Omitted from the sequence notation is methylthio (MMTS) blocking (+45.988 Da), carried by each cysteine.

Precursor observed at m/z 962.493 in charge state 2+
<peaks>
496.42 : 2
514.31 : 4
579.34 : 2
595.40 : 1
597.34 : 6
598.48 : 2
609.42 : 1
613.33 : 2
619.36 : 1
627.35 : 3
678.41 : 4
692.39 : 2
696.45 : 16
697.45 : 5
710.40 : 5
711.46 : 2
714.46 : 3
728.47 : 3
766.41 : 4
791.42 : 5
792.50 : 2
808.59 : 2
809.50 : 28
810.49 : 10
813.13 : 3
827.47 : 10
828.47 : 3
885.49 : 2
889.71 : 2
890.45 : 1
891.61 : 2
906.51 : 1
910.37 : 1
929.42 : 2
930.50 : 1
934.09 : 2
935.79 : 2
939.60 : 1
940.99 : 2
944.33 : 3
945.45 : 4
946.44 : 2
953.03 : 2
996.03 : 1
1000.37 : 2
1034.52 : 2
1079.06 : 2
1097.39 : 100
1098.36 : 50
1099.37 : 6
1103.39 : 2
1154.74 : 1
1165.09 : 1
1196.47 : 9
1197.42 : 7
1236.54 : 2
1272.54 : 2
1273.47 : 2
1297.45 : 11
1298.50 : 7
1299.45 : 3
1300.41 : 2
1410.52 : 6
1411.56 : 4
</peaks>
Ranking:
1. ITEAVITVPAYFNDSQR, probability 99%
Modifications: none; Formula: C86H134N22O28; Calculated monoisotopic mass: 1922.9738 Da; Intensity explained: 71%
Matched peaks: b(5) = 514.31; b(6) = 627.35; b(7)-18 = 710.40; b(7)-18 M+1 = 711.46; b(7) = 728.47; y(6) = 766.41; b(8)-18 = 809.50; b(8)-18 M+1 = 810.49; b(8) = 827.47; b(8) M+1 = 828.47; y(7) = 929.42; y(7) M+1 = 930.50; y(8) = 1000.37; y(9) = 1097.39; y(9) M+1 = 1098.36; y(10) = 1196.47; y(10) M+1 = 1197.42; y(11) = 1297.45; y(11) M+1 = 1298.50; y(12) = 1410.52; y(12) M+1 = 1411.56

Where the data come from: Digestion: trypsin. Note that the instrument was LTQ Orbitrap Velos. Fragment masses are of low resolution, good to about 0.5 m/z.